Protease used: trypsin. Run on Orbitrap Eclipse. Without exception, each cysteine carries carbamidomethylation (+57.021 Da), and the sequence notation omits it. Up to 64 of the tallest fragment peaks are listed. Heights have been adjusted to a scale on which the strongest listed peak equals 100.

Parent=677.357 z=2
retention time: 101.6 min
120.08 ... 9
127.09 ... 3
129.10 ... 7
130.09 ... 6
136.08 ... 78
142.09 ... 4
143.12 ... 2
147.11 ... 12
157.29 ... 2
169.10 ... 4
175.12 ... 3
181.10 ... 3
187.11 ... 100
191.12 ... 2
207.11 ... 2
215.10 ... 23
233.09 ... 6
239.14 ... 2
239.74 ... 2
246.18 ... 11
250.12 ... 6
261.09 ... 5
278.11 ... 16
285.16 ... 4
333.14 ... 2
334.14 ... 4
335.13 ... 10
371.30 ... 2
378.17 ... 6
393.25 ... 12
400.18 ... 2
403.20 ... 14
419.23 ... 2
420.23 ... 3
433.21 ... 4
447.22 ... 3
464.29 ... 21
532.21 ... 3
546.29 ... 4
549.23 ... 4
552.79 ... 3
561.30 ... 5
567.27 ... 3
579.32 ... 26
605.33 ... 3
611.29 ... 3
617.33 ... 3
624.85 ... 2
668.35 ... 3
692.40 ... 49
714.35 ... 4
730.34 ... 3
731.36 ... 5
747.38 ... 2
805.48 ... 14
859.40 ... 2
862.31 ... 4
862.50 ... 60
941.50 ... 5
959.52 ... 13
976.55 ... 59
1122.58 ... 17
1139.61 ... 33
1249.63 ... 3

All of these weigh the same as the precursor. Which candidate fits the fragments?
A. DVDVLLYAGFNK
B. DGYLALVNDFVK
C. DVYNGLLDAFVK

C
b and y ions with a match: 3 for A, 3 for B and 13 for C.

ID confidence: 99%
Ion assignments:
mz,ion
120.08,immonium F
129.10,y(1)-H2O
130.09,y(1)-NH3
136.08,immonium Y
147.11,y(1)
187.11,a(2)
215.10,b(2)
246.18,y(2)
250.12,int(YN-CO)
278.11,int(YN)
285.16,int(NGL)
334.14,int(DAF)
335.13,int(YNG)
378.17,b(3)
393.25,y(3)
433.21,int(DAFV)
447.22,int(LDAF)
464.29,y(4)
532.21,b(5)-NH3
549.23,b(5)
561.30,y(5)-H2O
579.32,y(5)
668.35,precursor-H2O(2+)
692.40,y(6)
805.48,y(7)
862.50,y(8)
959.52,y(9)-NH3
976.55,y(9)
1122.58,y(10)-NH3
1139.61,y(10)